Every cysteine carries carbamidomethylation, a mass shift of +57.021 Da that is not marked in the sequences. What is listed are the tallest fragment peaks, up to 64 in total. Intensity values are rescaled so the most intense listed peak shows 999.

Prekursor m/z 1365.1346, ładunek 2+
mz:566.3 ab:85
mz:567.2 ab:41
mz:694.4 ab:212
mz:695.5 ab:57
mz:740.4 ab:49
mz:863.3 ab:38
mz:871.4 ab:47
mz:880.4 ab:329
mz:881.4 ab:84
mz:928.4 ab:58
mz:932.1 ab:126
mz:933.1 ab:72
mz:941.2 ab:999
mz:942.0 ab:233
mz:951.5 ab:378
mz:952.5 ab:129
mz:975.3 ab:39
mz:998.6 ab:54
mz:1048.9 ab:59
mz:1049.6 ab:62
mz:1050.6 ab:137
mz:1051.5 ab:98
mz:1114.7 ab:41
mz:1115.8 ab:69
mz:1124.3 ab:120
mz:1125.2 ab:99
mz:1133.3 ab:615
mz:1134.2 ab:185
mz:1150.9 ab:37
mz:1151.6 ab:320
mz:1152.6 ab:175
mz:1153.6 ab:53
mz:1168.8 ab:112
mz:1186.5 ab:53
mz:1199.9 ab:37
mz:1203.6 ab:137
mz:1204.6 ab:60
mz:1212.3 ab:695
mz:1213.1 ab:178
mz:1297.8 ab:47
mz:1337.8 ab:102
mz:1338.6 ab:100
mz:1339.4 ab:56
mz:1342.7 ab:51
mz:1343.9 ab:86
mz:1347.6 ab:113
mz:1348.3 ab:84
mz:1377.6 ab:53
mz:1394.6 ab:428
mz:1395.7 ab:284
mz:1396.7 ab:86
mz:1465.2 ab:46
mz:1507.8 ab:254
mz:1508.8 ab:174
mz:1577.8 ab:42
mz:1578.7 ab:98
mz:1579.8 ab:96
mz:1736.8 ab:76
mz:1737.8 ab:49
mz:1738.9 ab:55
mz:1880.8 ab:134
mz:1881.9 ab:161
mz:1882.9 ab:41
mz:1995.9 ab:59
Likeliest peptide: [Formyl]-YDSAPATDGSGTALGWTVAWKNNYR - fair; or YDS[Formyl]APATDGSGTALGWTVAWKNNYR - speculative
Marked peaks (top candidate): 566.3 y4, 567.2 y4 isotope, 694.4 y5, 695.5 y5 isotope, 863.3 y6-NH3, 880.4 y6, 881.4 y6 isotope, 932.1 y17-H2O^2, 941.2 y17^2, 951.5 y7, 952.5 y7 isotope, 975.3 b10-H2O, 998.6 y18^2, 1048.9 y19^2, 1050.6 y8, 1051.5 y8 isotope, 1124.3 y21-H2O^2, 1133.3 y21^2, 1151.6 y9, 1152.6 y9 isotope, 1168.8 y22^2, 1212.3 y23^2, 1337.8 y10, 1338.6 y10 isotope, 1377.6 y11-NH3, 1394.6 y11, 1395.7 y11 isotope, 1507.8 y12, 1508.8 y12 isotope, 1578.7 b16 or y13, 1736.8 y15, 1737.8 y15 isotope, 1880.8 y17, 1881.9 y17 isotope, 1995.9 y18

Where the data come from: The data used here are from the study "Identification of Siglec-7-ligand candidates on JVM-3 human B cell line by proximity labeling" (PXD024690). The sample was prepared from Homo sapiens. Sample details: strain: JVM-3; material: cells; treatment: Siglec-7(R124A)-Fc binding-deficient control bait; extract: streptavidin pull-down of proximity-biotinylated proteins. Cleaved with trypsin. The fragmentation method was CID, and the measurements were made on LTQ Orbitrap Elite. Fragment tolerance: 0.5 m/z.